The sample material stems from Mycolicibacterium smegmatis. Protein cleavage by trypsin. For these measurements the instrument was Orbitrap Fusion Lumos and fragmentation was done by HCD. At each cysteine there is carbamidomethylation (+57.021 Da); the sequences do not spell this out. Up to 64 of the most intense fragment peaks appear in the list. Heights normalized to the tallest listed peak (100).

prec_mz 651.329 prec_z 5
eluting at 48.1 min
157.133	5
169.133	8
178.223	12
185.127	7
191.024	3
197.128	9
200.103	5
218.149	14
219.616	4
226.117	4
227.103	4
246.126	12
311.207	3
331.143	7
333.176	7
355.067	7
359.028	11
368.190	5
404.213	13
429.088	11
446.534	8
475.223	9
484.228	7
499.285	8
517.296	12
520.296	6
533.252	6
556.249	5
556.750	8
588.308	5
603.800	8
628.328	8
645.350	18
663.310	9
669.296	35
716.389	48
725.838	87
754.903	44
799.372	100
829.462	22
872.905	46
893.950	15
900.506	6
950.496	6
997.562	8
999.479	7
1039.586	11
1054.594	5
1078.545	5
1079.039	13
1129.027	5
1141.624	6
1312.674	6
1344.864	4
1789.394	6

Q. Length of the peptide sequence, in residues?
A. Number of residues: 30.

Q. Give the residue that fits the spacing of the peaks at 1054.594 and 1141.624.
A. A residue mass of 87.032, that of serine (S), matches the observed gap of 87.030.

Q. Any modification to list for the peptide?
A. No, none.

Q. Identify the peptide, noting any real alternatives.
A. HKAVCRDEDPELFFPVGNSGPALAQIADAK
Assignment confidence: high

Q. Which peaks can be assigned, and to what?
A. 157.133 internal AL-CO, 169.133 internal PV-CO, 185.127 internal AL, 197.128 internal PV, 200.103 internal AQ, 218.149 y2, 226.117 internal GPA, 227.103 internal PE, 331.143 internal AVC, 333.176 y3, 368.190 b6-NH3 2+, 404.213 y4, 446.534 b11 3+, 484.228 b12 3+, 499.285 y10 2+, 517.296 y5, 533.252 b13 3+, 556.249 b9 2+, 628.328 y13 2+, 645.350 y6, 669.296 b11 2+, 716.389 y7, 725.838 b12 2+, 754.903 y16 2+, 799.372 b13 2+, 872.905 b14 2+, 900.506 y9, 997.562 y10, 999.479 b17 2+, 1054.594 y11, 1141.624 y12, 1312.674 y14